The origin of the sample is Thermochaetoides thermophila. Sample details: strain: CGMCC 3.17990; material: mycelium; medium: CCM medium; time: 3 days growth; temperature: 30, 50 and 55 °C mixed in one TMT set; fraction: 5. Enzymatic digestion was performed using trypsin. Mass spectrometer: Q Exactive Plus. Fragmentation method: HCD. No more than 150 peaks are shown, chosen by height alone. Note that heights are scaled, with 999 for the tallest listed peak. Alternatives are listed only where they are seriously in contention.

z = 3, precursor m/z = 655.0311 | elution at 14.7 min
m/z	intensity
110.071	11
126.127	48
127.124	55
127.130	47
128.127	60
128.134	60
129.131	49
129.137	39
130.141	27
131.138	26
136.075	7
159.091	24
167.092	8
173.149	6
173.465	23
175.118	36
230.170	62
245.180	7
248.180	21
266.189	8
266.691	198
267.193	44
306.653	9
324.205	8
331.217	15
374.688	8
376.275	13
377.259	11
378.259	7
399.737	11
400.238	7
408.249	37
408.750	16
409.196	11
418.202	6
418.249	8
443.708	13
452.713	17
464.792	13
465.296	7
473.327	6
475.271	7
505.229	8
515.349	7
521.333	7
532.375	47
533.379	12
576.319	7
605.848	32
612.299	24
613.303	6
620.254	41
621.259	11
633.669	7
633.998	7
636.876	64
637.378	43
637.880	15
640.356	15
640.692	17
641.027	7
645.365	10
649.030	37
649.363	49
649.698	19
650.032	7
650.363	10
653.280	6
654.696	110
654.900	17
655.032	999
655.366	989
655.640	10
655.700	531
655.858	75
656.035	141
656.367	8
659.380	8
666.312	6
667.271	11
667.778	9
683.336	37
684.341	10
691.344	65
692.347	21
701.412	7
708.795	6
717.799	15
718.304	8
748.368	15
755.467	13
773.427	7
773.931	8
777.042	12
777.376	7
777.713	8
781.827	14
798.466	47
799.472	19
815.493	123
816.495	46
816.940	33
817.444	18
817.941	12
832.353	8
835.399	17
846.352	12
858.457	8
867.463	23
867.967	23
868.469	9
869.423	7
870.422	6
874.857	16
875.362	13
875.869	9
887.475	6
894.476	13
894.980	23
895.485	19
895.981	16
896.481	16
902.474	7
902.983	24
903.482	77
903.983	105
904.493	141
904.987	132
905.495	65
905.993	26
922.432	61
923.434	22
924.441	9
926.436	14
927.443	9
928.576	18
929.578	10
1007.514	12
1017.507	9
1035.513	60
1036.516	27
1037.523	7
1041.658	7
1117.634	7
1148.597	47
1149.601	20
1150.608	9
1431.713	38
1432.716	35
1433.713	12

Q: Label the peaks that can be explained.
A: y1 +R (175.118), y2 +K[TMT6plex] (532.375), y2 2+ (266.691), y3 2+ +D (324.205), y5 +PA (815.493), y5 2+ (408.249), y6 +L (928.576), y6 2+ (464.792), y7 +L (1041.658), y7 2+ (521.333), y10 2+ +GSS (636.876), y13 2+ +GTD (773.427), y14 2+ +S (816.940), b1 +[TMT6plex]-T (331.217), b2 +S (418.249), b3 +G (475.271), b4 +T (576.319), b5 +D (691.344), b6 +G (748.368), b7 +S (835.399), b8 +S (922.432), b9 +L (1035.513), b10 +L (1148.597), b13 +PAD (1431.713), y2-NH3 (515.349), y4-NH3 (701.412), y5-NH3 (798.466), y5-NH3 2+ (399.737), b9-H2O (1017.507), a9 (1007.514), precursor-H2O 3+ (649.030), precursor-NH3 3+ (649.363), precursor 3+ (655.032), tag ion (230.170), reporter ion (126.127), reporter ion (127.124), reporter ion (127.130), reporter ion (128.127), reporter ion (128.134), reporter ion (129.131), reporter ion (129.137), reporter ion (130.141), reporter ion (131.138), y2 2+ 13C (267.193), y5-NH3 2+ 13C (400.238), y5 2+ 13C (408.750), y6 2+ 13C (465.296), y2 13C (533.379), y10 2+ 13C (637.378), y10 2+ 13C2 (637.880), precursor-NH3 3+ 13C (649.698), precursor-NH3 3+ 13C2 (650.032), precursor-NH3 3+ 13C3 (650.363), precursor 3+ 13C (655.366), precursor 3+ 13C2 (655.700), precursor 3+ 13C3 (656.035), b5 13C (692.347), y13 2+ 13C (773.931), y5-NH3 13C (799.472), y5 13C (816.495), y14 2+ 13C (817.444), y14 2+ 13C2 (817.941), b8 13C (923.434), b8 13C2 (924.441), y6 13C (929.578), b9 13C (1036.516), b9 13C2 (1037.523), b10 13C (1149.601), b10 13C2 (1150.608), b13 13C (1432.716), b13 13C2 (1433.713)

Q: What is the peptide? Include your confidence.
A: [TMT6plex]-TSGTDGSSLLPADK[TMT6plex]R
Assignment confidence: 99%
Could also be: nothing close

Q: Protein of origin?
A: Putative TATA binding protein interacting protein (CTHT_0027780, G0S784, Chaetomium thermophilum), residues 717 to 731.

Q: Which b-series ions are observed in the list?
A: b1, b2, b3, b4, b5, b6, b7, b8, b9, b10 and b13.